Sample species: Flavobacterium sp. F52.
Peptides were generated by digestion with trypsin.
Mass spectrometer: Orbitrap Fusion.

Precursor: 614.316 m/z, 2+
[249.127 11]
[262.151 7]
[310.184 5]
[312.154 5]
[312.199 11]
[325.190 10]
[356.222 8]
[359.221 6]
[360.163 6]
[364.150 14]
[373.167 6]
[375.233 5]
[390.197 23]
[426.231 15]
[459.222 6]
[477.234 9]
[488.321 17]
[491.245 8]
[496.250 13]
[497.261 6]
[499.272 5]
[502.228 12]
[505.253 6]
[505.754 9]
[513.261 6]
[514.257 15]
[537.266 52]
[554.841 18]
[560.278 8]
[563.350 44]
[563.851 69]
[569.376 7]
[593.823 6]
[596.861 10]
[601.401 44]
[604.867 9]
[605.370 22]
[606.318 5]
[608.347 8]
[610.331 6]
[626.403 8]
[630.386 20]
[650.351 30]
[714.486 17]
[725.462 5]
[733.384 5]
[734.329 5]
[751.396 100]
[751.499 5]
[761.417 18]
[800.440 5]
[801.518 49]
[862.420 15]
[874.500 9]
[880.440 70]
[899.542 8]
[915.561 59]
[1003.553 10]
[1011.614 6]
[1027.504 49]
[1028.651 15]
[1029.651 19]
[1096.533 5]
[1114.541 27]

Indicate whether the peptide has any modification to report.
No, none.

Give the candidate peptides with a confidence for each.
1. LSFETLFQDK, very high, 99%

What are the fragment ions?
751.396 -> y6, 880.440 -> y7, 537.266 -> y4, 1027.504 -> y8, 650.351 -> y5, 1114.541 -> y9, 390.197 -> y3, 514.257 -> y8(2+), 862.420 -> y7-H2O, 364.150 -> internal SFE, 477.234 -> b4, 505.253 -> y8-H2O(2+), 373.167 -> y3-NH3, 459.222 -> b4-H2O, 733.384 -> y6-H2O, 1096.533 -> y9-H2O
Probably co-isolated: TPLNSILLLSR, charge 2, m/z 613.88; its peaks: 262.151 -> y2, 375.233 -> y3, 426.231 -> b4, 488.321 -> y4, 601.401 -> y5, 714.486 -> y6, 801.518 -> y7, 915.561 -> y8, 1028.651 -> y9